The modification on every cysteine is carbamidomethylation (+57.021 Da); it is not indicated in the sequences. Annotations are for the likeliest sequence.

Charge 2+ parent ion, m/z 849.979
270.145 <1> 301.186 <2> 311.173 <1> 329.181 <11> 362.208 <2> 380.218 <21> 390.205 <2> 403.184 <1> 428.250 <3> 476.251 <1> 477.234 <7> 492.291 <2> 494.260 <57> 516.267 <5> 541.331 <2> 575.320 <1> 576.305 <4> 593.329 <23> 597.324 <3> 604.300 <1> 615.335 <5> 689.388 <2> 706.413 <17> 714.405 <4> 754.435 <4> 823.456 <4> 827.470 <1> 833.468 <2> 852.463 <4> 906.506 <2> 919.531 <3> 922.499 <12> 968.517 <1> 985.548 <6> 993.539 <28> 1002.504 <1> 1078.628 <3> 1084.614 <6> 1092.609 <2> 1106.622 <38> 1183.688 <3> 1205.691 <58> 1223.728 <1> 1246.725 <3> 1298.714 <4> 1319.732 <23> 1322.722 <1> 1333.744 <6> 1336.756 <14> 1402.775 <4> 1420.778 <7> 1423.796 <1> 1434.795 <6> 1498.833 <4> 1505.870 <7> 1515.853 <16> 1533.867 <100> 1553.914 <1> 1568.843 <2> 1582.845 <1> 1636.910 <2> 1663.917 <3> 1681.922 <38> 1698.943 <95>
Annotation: 380.22 = y2 | 494.26 = y3 | 593.33 = y4 | 706.41 = y5 | 985.55 = y8 | 1084.61 = y9 | 1183.69 = y10 | 1298.71 = y11 | 1498.83 = y13 | 516.27 = b5 | 615.34 = b6 | 714.41 = b7 | 922.50 = b9 | 993.54 = b10 | 1106.62 = b11 | 1205.69 = b12 | 1319.73 = b13 | 1533.87 = b14 | 362.21 = y2-H2O | 476.25 = y3-H2O | 477.23 = y3-NH3 | 575.32 = y4-H2O | 576.31 = y4-NH3 | 689.39 = y5-NH3 | 968.52 = y8-NH3 | 1568.84 = y14-NH3 | 270.15 = b3-H2O | 597.32 = b6-H2O | 1515.85 = b14-H2O | 1078.63 = a11 | 1505.87 = a14 | 1698.94 = precursor | 301.19 = int NK[hydroxyisobutyryl]-CO | 329.18 = int NK[hydroxyisobutyryl] | 403.18 = int SSLD | 428.25 = int VNK[hydroxyisobutyryl]
Sequence: LSSLDVVHAALVNK[hydroxyisobutyryl]F
Probability correct: 0.90
Intensity explained: 83%
Protein match: Glycine N-acyltransferase (Glyat, Q91XE0)
Organism: Mus musculus
Residues the ladder does not order: L1-S2, S3-L4, H8-A9

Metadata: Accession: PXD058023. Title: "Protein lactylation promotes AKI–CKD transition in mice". Species: Mus musculus. The study asks whether protein lactylation drives the transition from acute kidney injury to chronic kidney disease in mice. Severe and moderate ischemic AKI models (35 or 25 min bilateral renal ischemia) were compared, and the lactylome of kidney tissue was profiled over time after injury. Sample conditions: material: kidney. The protein sample was treated with trypsin for digestion. Mass spectrometer: timsTOF Pro. Peaks come from MaxQuant's processed lists, in which most multiply charged fragments are given as 1+.